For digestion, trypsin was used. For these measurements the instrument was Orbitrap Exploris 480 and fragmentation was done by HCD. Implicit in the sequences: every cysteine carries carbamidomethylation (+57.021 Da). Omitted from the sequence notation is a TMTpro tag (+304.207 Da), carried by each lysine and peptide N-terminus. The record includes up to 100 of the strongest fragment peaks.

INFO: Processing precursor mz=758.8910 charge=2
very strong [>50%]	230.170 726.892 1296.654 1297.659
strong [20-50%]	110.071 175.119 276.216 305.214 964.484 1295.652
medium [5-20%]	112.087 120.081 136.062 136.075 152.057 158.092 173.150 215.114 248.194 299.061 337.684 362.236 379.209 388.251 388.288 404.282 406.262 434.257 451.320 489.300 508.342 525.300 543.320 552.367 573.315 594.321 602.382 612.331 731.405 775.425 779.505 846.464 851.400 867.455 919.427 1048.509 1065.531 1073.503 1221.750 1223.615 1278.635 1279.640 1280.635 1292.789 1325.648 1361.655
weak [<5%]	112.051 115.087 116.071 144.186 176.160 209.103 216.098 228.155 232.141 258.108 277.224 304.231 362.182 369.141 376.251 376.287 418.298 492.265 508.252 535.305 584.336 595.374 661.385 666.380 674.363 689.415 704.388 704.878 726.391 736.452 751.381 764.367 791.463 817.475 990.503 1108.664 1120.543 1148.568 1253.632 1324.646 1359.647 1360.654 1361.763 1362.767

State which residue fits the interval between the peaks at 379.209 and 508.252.
The residue mass of glutamate (E) is 129.043, which matches the gap of 129.043.

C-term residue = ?
R (arginine).

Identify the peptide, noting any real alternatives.
M[Oxidation]TISQQEFGR
Confidence: 99%

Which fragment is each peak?
R-NH3 immonium 112.09 | F immonium 120.08 | y1-NH3 158.09 | y1 175.12 | y2-NH3 215.11 | y2 232.14 | cleaved tag 305.21 | y3-NH3 362.18 | y3 379.21 | b2-CH4SO 489.30 | y4 508.25 | a2 525.30 | b3-CH4SO 602.38 | b3 666.38 | b4-CH4SO 689.42 | precursor-CH4SO++ 726.89 | y6 764.37 | b5-CH4SO 817.48 | y7 851.40 | y8 964.48 | y9-NH3 1048.51 | y9 1065.53 | b9-H2O 1324.65 | b9-NH3 1325.65

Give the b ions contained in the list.
b3.

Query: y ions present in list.
y1, y2, y3, y4, y6, y7, y8 and y9.